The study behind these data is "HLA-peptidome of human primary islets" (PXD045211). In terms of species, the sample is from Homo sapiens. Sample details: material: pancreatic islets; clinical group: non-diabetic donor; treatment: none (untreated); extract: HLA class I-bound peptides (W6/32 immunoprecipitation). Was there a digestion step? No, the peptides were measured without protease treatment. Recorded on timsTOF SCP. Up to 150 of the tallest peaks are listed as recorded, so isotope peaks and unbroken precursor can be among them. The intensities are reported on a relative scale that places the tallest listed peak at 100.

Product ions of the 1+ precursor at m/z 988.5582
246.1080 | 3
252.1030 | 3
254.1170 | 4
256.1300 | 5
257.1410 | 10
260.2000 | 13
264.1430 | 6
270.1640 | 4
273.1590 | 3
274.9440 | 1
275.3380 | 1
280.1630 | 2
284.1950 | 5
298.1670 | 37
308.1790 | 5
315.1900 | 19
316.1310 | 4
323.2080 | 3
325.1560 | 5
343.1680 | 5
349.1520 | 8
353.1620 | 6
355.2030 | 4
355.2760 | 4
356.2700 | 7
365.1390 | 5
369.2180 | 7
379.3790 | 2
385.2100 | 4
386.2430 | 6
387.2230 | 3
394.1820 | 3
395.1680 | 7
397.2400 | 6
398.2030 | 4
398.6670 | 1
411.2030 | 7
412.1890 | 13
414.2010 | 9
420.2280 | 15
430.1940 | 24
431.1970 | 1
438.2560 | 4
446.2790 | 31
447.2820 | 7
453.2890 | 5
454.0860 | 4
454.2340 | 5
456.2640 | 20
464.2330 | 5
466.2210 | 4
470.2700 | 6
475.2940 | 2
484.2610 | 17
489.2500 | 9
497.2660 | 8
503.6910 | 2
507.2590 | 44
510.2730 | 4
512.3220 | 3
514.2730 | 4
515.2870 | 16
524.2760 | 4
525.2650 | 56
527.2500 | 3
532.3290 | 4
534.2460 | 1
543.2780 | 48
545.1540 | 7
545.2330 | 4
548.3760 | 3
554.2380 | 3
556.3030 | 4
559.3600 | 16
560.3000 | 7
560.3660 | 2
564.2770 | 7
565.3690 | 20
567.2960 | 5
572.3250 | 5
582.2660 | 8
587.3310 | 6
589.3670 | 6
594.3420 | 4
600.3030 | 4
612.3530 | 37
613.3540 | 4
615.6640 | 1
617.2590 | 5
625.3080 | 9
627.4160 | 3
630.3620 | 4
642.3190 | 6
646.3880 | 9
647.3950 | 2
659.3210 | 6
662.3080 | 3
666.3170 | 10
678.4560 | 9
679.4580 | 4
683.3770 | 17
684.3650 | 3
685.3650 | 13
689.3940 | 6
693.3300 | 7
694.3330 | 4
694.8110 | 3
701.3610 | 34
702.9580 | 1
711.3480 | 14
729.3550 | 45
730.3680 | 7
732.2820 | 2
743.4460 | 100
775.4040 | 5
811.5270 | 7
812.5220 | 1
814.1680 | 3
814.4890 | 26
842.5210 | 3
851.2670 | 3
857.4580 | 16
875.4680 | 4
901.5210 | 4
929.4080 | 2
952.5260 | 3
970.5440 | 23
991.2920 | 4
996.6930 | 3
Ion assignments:
  260.20 y2
  446.28 y3
  559.36 y4
  646.39 y5
  743.45 y6
  814.49 y7
  901.52 y8
  246.11 b3
  343.17 b4
  430.19 b5
  543.28 b6
  729.36 b7
  857.46 b8
  325.16 b4-H2O
  412.19 b5-H2O
  525.27 b6-H2O
  711.35 b7-H2O
  515.29 a6
  701.36 a7
  970.54 p-H2O
  256.13 int SAP
  369.22 int APSL
  484.26 int PSLW
  612.35 int PSLWK
  431.20 b5 iso1
  447.28 y3 iso1
  560.37 y4 iso1
  613.35 int PSLWK iso1
  647.40 y5 iso1
  730.37 b7 iso1
Best candidate: SSAPSLWKI (0.99)
Error: +12.1 ppm; Explained intensity: 50%; Backbone bonds with an ion: 8 of 8; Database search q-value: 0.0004; Protein: Kelch repeat and BTB domain-containing protein 4 (KBTBD4, Q9NVX7); Protein positions: 477-485; Precursor neutral mass: 987.551 Da; Residues the ladder does not order: none